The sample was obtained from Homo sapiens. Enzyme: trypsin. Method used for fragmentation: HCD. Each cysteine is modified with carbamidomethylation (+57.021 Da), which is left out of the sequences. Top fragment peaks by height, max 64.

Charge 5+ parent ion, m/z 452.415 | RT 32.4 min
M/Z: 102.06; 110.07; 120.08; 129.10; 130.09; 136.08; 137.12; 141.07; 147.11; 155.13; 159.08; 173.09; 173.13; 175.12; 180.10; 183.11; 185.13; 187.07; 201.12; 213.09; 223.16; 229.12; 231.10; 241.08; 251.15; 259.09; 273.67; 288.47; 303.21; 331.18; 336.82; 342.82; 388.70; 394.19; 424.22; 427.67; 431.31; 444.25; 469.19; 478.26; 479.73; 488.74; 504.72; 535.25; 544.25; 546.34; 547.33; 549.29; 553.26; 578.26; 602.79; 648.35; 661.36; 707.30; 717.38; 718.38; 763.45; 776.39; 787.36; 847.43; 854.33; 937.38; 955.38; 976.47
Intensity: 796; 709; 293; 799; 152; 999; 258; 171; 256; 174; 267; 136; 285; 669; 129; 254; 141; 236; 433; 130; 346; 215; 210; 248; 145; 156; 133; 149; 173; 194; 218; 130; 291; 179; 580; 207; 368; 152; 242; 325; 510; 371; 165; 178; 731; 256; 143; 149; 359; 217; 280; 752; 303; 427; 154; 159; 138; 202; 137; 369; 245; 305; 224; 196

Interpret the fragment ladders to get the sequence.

Precursor record: m/z 452.415 | charge 5+ | neutral mass 2257.039 Da.

y series, read from the C-terminus, starting from water plus a proton (19.018):
y1 175.12: +156.10 = R
y2 303.21: +128.09 = K
y3 431.31: +128.10 = K
y4 546.34: +115.03 = D
y5 661.36: +115.02 = D
y6 776.39: +115.03 = D
y7 847.43: +71.04 = A
y8 976.47: +129.04 = E
MH+ - last y ion: 1281.58 = a gap that this step does not resolve

b ions, from the N-terminus, starting at a proton (1.007):
b? 578.26: +577.25 = a gap that this step does not resolve
b? 707.30: +129.04 = E
b? 854.33: +147.03 = M(+15.99)
b? 955.38: +101.05 = T

The complement of y 976.47 lies 327.20 from b 955.38: a gap that this step does not resolve

So far the sequence reads <gap 577.25>EM[+15.9949]T<gap 327.20>EADDDKKR, with masses in place of the unread parts.

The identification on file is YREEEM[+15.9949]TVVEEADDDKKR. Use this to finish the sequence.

YREE accounts for the 577.25 gap (calc. 577.250).
VVE accounts for the 327.20 gap (calc. 327.179).
Calculated mass 2257.017 Da; observed 2257.039 Da.

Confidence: 99%
Fragment matches: 102.06 = imm(E) | 136.08 = imm(Y) | 159.08 = int AD-CO | 173.13 = int TV-CO | 175.12 = y1 | 183.11 = int TV-H2O | 187.07 = int AD | 201.12 = int TV | 229.12 = int VE | 231.10 = int EE-CO | 241.08 = int EE-H2O | 259.09 = int EE | 273.67 = y4++ | 303.21 = y2 | 331.18 = y5++ | 388.70 = y6++ | 424.22 = y7++ | 427.67 = b6++ | 431.31 = y3 | 469.19 = b7-H2O++ | 479.73 = y8-H2O++ | 488.74 = y8++ | 544.25 = y9-H2O++ | 546.34 = y4 | 553.26 = y9++ | 578.26 = b4 | 602.79 = y10++ | 661.36 = y5 | 707.30 = b5 | 776.39 = y6 | 847.43 = y7 | 854.33 = b6 | 937.38 = b7-H2O | 955.38 = b7 | 976.47 = y8